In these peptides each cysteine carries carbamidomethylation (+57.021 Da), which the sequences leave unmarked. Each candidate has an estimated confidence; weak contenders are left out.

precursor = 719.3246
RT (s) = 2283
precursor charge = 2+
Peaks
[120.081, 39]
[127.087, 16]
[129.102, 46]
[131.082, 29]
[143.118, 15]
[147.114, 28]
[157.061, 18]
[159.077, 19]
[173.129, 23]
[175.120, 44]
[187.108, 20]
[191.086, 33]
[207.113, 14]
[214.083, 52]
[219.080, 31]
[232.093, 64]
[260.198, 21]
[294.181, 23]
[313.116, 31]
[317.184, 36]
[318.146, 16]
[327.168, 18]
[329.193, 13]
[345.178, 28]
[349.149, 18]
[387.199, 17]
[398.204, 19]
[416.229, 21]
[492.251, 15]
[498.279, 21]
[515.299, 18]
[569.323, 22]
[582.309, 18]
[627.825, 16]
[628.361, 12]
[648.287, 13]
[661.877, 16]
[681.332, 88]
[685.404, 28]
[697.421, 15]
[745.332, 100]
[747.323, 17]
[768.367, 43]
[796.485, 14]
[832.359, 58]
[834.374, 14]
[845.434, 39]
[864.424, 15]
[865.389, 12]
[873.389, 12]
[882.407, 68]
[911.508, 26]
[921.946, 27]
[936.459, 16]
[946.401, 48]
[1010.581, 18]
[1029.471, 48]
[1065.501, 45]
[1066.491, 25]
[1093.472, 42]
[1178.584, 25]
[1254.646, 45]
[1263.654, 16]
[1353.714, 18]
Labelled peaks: 175.120 y1 | 387.199 y3 | 648.287 y6 | 745.332 y7 | 832.359 y8 | 946.401 y9 | 1093.472 y10 | 232.093 b3 | 345.178 b4 | 492.251 b5 | 681.332 y7-CH4SO | 768.367 y8-CH4SO | 882.407 y9-CH4SO | 1029.471 y10-CH4SO | 157.061 b2-H2O | 214.083 b3-H2O | 327.168 b4-H2O | 317.184 a4 | 349.149 internal FNS | 120.081 immonium F
Top hit: SSGLFNSPGGM[+15.9949]PDR
Confidence in the match: 99%
Molecular formula: C59H92N18O22S | Calculated mass: 1436.6354 Da | Error: -0.5 ppm | Matched intensity: 47% | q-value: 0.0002

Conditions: The sample was digested using trypsin. Spectra were acquired on Q Exactive HF.